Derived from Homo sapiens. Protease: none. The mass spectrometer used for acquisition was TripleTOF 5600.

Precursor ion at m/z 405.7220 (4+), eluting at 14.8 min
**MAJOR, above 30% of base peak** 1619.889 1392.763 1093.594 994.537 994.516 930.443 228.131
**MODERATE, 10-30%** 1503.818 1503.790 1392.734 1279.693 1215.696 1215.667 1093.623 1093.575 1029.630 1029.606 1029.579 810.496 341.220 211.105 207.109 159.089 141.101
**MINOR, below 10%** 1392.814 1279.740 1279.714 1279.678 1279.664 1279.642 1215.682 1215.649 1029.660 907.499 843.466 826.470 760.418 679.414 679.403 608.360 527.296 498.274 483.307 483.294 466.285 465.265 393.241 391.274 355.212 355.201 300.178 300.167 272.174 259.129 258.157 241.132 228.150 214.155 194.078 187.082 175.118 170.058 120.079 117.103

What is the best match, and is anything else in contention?
VQLWVSFGRKPM(+15.99)R
Confidence in the match: 99%
Competing matches: none found

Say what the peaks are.
120.079,immonium F
159.089,immonium W
175.118,y1
211.105,b2-NH3
228.131,b2
258.157,y2-CH4SO
341.220,b3
355.212,y3-CH4SO
483.307,y4-CH4SO
527.296,b4
608.360,b5-H2O
760.418,y6
843.466,b7-NH3
907.499,y7
994.516,y8
1029.606,y9-CH4SO
1093.594,y9
1215.667,y10-CH4SO
1279.678,y10
1392.763,y11
1503.790,y12-NH3
1619.889,parent

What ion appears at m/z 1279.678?
m/z 1279.678, ion y10, the last 10 residues (WVSFGRKPMR), charge 1+.

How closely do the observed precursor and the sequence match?
The error is -10.9 ppm relative to the theoretical m/z of 405.7264.

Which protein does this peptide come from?
Sortilin-related receptor (SORL1, Q92673), residues 324 to 336.

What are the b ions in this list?
b2, b3 and b4.